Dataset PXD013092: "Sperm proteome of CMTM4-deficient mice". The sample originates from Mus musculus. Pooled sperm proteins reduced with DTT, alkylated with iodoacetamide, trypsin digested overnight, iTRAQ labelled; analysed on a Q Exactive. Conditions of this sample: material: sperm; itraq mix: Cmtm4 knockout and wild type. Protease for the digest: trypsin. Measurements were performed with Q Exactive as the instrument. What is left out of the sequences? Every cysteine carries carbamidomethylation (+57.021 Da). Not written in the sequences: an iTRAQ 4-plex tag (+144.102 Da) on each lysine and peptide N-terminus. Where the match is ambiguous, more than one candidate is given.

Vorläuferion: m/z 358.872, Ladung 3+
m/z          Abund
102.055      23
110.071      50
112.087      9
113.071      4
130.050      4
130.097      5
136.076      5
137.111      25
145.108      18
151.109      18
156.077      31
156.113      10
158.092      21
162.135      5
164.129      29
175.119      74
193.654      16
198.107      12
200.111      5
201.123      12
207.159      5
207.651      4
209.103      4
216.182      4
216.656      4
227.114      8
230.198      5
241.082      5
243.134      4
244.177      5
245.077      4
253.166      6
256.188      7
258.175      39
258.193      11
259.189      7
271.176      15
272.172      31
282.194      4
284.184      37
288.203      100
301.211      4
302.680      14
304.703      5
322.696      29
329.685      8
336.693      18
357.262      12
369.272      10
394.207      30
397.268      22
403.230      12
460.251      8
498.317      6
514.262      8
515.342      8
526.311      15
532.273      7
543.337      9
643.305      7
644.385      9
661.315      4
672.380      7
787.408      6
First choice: RLEEDLR - 0.99
PTMs: only the fixed ones
Chemical formula: C42[13C]3H79N14[15N]O15
Theoretical neutral mass: 1073.5951 Da
Intensity explained: 52%
Bond coverage: 6 of 6
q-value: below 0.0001
Protein match: Tektin-2 (Tekt2, Q922G7)
Residues: 299-305
Neutral mass: 1073.594 Da
Residues whose order the peaks leave open: none
Peak annotations: 102.055 = imm E; 112.087 = imm R-NH3; 145.108 = intact tag; 151.109 = b1++; 158.092 = y1-NH3+; 175.119 = y1+; 207.651 = b2++; 243.134 = int(LE); 245.077 = int(ED); 271.176 = y2-NH3+; 272.172 = b3++; 288.203 = y2+; 301.211 = b1+; 336.693 = b4++; 394.207 = b5++; 397.268 = b2-NH3+; 403.230 = y3+; 514.262 = y4-H2O+; 515.342 = a3+; 526.311 = b3-NH3+; 532.273 = y4+; 543.337 = b3+; 643.305 = y5-H2O+; 644.385 = a4+; 661.315 = y5+; 672.380 = b4+; 787.408 = b5+